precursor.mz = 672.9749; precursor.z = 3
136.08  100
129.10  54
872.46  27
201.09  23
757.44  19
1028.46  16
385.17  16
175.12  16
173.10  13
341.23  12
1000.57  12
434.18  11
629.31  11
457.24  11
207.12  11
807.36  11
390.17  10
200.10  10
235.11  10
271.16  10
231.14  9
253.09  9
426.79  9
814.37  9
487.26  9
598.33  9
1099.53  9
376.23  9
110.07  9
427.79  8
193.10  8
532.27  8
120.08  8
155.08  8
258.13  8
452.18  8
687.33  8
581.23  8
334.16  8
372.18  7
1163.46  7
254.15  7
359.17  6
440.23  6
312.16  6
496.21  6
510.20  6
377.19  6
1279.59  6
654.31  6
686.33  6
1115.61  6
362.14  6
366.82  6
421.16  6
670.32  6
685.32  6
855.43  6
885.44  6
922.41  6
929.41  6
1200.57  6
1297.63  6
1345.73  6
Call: LGYAEADPTADVEGHDAASK
Assignment confidence: very likely, 90%
Mods: none
Molecular formula: C85H129N23O34
Calculated monoisotopic mass: 2015.9072 Da
Precursor mass error: -2.2 ppm
Explained intensity: 33%
Protein: Homoserine dehydrogenase (hom, P08499)
Organism: Corynebacterium glutamicum
Residues the ladder does not order: L1-D7, D11-V12, G14-D16, A17-K20
Ion assignments: 376.23: y4; 685.32: y7; 814.37: y8; 1028.46: y10; 1099.53: y11; 1200.57: y12; 1297.63: y13; 129.10: y1-H2O; 334.16: y7-H2O^2+; 1279.59: y13-H2O; 110.07: imm. H; 136.08: imm. Y

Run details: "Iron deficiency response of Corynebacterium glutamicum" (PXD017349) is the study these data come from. Species sampled: Corynebacterium glutamicum ATCC 13032. Sample details: strain: ATCC 13032; genotype: wild type; material: cells; medium: glucose minimal medium; time: late exponential phase; treatment: regular iron; dose: 36 µM iron. Digestion was done with trypsin. Spectrometer: TripleTOF 6600.